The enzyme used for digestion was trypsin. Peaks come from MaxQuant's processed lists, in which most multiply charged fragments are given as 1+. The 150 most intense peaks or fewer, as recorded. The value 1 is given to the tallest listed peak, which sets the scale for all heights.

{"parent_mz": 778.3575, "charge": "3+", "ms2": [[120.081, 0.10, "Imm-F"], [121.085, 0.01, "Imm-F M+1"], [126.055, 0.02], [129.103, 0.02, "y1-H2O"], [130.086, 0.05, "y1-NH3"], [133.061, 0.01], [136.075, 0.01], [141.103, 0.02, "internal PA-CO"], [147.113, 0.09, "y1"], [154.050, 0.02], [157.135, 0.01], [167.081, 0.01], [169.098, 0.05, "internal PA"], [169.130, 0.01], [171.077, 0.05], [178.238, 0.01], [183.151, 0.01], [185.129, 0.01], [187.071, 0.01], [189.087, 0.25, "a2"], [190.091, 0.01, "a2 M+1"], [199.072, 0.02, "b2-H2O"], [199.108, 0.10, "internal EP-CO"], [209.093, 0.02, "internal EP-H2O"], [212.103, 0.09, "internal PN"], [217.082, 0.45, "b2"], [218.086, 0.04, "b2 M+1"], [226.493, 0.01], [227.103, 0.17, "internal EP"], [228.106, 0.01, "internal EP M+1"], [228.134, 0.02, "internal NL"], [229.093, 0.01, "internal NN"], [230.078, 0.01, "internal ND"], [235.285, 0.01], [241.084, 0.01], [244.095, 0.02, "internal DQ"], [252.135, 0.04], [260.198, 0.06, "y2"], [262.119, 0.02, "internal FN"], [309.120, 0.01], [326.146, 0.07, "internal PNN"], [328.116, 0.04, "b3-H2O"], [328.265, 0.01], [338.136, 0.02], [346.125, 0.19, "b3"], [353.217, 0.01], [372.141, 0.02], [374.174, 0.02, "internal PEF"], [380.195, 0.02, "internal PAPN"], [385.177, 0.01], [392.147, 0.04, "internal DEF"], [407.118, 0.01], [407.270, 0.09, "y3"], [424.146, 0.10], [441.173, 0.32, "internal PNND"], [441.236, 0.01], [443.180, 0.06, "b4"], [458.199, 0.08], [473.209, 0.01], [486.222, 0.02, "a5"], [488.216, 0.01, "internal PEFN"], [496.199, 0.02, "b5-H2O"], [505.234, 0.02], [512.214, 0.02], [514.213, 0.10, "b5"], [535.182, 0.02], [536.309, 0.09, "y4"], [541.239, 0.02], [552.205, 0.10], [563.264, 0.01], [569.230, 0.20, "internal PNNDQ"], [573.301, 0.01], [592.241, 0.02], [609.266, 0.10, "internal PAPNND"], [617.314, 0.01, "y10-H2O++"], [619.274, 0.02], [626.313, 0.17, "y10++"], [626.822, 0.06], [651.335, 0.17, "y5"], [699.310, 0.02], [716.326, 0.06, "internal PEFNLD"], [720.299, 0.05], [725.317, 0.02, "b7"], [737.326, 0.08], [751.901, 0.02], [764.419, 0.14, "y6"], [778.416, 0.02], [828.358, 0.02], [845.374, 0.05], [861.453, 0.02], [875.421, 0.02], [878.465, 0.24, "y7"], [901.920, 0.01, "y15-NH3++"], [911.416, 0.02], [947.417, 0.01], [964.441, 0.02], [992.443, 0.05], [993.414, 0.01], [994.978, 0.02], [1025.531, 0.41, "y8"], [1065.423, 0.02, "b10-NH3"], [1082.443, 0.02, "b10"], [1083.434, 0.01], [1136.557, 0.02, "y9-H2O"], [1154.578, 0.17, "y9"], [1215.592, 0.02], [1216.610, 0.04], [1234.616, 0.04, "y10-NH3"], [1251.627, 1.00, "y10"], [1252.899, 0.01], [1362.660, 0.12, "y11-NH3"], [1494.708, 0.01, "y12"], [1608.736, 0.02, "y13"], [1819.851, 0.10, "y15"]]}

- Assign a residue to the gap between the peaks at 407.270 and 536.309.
  The residue matching the gap of 129.039 is glutamate (E), residue mass 129.043.

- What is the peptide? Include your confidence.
  SEEPAPNNDQPEFNLDEFLK
Assignment confidence: 99%
Other candidates: none in contention

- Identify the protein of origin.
  Eukaryotic translation initiation factor 4E transporter-like isoform X1 (LOC113502900, A0A7E5WID0, Trichoplusia ni), residues 455 to 474.

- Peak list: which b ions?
  b2, b3, b4, b5, b7 and b10.

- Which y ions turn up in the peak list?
  y1, y2, y3, y4, y5, y6, y7, y8, y9, y10, y12, y13 and y15.

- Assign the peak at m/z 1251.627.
  The identity of the m/z 1251.627 peak is y10: the last 10 residues (PEFNLDEFLK), charge 1+.